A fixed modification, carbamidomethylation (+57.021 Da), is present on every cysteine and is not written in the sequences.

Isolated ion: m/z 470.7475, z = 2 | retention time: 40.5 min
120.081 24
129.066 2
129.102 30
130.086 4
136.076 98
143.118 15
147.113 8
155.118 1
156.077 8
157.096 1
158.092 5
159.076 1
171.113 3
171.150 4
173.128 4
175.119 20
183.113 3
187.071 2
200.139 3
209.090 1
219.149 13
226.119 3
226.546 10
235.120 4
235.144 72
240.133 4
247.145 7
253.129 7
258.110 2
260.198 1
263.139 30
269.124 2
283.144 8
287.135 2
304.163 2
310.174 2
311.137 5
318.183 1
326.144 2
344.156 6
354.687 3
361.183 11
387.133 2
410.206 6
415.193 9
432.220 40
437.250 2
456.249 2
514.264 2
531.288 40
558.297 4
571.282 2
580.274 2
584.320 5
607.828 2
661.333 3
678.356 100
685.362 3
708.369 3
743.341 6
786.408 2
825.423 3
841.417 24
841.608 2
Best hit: VYFVAGER
Certainty: high
Modified residues: none; Protein: Metal-dependent hydrolase related to alanyl-tRNA synthetase HxxxH domain protein (Ferpe_0979, H9UC46); Residues: 220-227; Neutral mass: 939.480 Da
Labelled peaks: immonium F = 120.081 | internal-AG = 129.066 | immonium Y = 136.076 | internal-VA-28 = 143.118 | y1-17 = 158.092 | internal-GE-28 = 159.076 | internal-VA = 171.113 | y1 = 175.119 | internal-GE = 187.071 | internal-FV-28 = 219.149 | a2 = 235.144 | internal-FV = 247.145 | internal-AGE = 258.110 | b2 = 263.139 | internal-YF-28 = 283.144 | y2-17 = 287.135 | y2 = 304.163 | internal-YF = 311.137 | internal-FVA = 318.183 | y3-17 = 344.156 | y3 = 361.183 | b3 = 410.206 | y4-17 = 415.193 | y4 = 432.220 | y5-17 = 514.264 | y5 = 531.288 | y6-17 = 661.333 | y6 = 678.356 | y7 = 841.417

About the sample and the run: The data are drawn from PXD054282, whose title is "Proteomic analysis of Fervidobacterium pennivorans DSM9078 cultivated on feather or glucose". Material from Fervidobacterium pennivorans DSM 9078 was analysed. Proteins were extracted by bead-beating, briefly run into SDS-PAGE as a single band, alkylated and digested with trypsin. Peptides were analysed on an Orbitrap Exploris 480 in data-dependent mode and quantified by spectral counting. Sample details: strain: DSM 9078; genome: CP003260. Digestion: trypsin. Instrument = Orbitrap Exploris 480.